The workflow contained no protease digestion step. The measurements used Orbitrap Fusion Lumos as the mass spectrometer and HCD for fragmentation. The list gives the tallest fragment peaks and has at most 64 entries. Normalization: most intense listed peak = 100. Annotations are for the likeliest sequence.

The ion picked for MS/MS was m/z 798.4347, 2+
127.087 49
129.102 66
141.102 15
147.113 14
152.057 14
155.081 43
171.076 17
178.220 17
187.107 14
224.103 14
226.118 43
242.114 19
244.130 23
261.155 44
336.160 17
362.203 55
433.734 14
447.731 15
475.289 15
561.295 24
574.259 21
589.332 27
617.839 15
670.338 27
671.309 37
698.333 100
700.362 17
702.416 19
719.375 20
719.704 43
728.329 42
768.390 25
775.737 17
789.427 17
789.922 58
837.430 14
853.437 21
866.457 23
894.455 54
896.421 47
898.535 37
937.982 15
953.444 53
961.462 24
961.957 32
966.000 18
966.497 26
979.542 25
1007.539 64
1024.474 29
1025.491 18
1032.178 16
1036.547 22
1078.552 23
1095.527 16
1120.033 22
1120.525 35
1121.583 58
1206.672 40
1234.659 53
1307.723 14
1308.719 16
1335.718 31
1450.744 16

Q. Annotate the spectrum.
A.
| m/z | ion |
|---|---|
| 147.113 | y1 |
| 261.155 | y2 |
| 362.203 | y3 |
| 475.289 | y4 |
| 589.332 | y5 |
| 702.416 | y6 |
| 898.535 | y8 |
| 698.333 | b6 |
| 894.455 | b8 |
| 447.731 | b8^2+ |
| 1007.539 | b9 |
| 1121.583 | b10 |
| 561.295 | b10^2+ |
| 1234.659 | b11 |
| 617.839 | b11^2+ |
| 1335.718 | b12 |
| 129.102 | y1-H2O |
| 244.130 | y2-NH3 |
| 670.338 | a6 |
| 866.457 | a8 |
| 979.542 | a9 |
| 1206.672 | a11 |
| 1307.723 | a12 |
| 789.427 | p-H2O^2+ |
| 789.922 | p-NH3^2+ |
| 1308.719 | a12 iso1 |

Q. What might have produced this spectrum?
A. NRGQNQPVLNITNK
ID confidence: very strong

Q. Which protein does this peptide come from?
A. Carbamoyl-phosphate synthase [ammonia], mitochondrial (CPS1, P31327), residues 315 to 328.

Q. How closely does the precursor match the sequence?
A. Calc. m/z 798.4343, error +0.6 ppm.